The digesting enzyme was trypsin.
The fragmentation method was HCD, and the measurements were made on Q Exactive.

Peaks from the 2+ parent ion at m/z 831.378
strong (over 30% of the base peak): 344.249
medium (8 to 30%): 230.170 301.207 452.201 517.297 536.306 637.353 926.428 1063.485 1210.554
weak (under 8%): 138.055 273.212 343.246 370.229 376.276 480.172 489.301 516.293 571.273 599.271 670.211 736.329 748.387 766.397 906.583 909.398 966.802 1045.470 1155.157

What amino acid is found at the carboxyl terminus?
It is lysine (K).

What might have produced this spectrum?
[TMT6plex]-AC[Trioxidation]FHC[Carbamidomethyl]ETC[Carbamidomethyl]K[TMT6plex], probability 90%

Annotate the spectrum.
y6 1063.485 | whole tag 230.170 | y5 926.428 | y3 637.353 | b2 452.201 | b1 301.207 | y7 1210.554 | y2 536.306 | y4 766.397 | y1 376.276 | a1 273.212 | a3 571.273 | y6-H2O 1045.470 | b3 599.271 | y4-H2O 748.387 | b4 736.329 | y5-NH3 909.398

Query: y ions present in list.
y1, y2, y3, y4, y5, y6 and y7.

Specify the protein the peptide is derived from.
LIM and SH3 domain protein 1 (LASP1, Q14847), residues 28 to 36.

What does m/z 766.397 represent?
The peak at m/z 766.397 is y4: the last 4 residues (ETCK), charge 1+.

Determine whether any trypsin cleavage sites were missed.
No missed sites.